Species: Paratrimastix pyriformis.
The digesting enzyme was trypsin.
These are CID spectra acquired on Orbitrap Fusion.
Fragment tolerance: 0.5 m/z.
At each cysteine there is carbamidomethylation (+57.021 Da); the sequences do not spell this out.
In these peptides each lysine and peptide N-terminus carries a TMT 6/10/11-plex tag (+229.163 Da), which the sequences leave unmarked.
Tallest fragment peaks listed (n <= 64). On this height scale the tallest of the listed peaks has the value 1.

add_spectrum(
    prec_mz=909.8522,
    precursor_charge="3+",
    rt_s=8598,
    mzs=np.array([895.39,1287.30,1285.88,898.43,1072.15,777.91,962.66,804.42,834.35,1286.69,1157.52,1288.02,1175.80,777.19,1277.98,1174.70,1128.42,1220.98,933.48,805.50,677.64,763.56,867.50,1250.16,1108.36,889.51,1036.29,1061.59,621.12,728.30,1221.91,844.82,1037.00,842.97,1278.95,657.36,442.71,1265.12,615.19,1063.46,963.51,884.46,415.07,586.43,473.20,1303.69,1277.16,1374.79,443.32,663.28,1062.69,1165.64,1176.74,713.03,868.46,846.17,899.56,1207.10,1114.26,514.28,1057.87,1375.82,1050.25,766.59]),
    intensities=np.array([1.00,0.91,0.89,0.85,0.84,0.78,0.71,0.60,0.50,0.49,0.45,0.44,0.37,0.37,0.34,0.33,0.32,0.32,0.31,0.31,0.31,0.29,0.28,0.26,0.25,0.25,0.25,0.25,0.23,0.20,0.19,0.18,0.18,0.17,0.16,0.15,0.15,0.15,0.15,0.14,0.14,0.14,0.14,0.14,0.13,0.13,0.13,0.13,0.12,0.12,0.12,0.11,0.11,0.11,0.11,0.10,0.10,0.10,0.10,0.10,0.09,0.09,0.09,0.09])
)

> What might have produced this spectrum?
GQVTIRPGTTIAELQEFALGQLR (near certain, 99%)

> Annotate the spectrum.
415.07,b_2
442.71,b_6^2+
473.20,y_4
514.28,b_3
586.43,y_5
615.19,b_4
621.12,b_10^2+
657.36,y_6
677.64,b_11^2+
713.03,b_12^2+
728.30,b_5
777.91,b_13^2+
804.42,y_7
805.50,y_7 13C
834.35,b_14^2+
867.50,b_6-NH3
868.46,b_6-NH3 13C
884.46,b_6
898.43,b_15^2+
933.48,y_8
962.66,b_16^2+
1036.29,b_17^2+
1061.59,y_9
1062.69,y_9 13C
1128.42,b_19^2+
1157.52,y_21^2+
1174.70,y_10
1220.98,b_21^2+ or y_22^2+
1277.16,b_22^2+
1303.69,y_11
1374.79,y_12
1375.82,y_12 13C

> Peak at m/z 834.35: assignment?
That peak, m/z 834.35, is b_14^2+: the first 14 residues (GQVTIRPGTTIAEL), charge 2+.

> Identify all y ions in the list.
y4, y5, y6, y7, y8, y9, y10, y11, y12 and y21.

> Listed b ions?
b2, b3, b4, b5, b6, b10, b11, b12, b13, b14, b15, b16, b17, b19 and b22.

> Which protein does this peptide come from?
Xanthine dehydrogenase (PAPYR_3035, A0ABQ8USU5), residues 280 to 302.